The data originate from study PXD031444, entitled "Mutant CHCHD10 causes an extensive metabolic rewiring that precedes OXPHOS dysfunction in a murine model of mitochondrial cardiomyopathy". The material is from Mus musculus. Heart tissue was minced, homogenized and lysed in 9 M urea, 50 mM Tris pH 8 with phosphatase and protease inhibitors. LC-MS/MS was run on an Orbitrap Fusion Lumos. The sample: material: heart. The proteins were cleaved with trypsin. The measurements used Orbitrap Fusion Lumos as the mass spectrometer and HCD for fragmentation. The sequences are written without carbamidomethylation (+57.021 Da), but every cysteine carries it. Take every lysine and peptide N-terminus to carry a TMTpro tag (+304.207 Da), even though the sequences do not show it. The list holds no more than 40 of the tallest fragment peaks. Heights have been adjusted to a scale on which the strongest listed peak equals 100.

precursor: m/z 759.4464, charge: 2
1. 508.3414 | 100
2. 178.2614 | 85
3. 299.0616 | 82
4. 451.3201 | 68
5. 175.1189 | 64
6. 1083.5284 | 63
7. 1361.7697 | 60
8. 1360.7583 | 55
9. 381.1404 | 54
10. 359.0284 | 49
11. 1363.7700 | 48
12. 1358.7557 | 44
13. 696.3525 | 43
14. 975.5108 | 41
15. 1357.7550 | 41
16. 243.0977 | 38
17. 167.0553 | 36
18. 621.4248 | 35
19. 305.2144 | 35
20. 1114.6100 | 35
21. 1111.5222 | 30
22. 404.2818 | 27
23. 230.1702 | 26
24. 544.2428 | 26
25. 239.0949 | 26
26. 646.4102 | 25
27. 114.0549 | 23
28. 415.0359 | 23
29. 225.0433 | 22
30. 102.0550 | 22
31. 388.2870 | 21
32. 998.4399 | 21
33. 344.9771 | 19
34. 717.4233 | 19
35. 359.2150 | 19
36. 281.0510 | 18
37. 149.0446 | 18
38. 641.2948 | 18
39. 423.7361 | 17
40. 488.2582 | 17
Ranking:
  VLELQEVIDR	0.90
Monoisotopic mass: 1516.8785 Da
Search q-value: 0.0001
From protein: Liprin-alpha 1 (Ppfia1, B8QI33)
Protein positions: 251-260
Species: Mus musculus
Order taken from the database: L2-E3, L4-D9
Peak assignments:
- 102.0550: immonium E
- 175.1189: y1
- 305.2144: whole tag
- 404.2818: b1
- 646.4102: b3
- 1114.6100: y9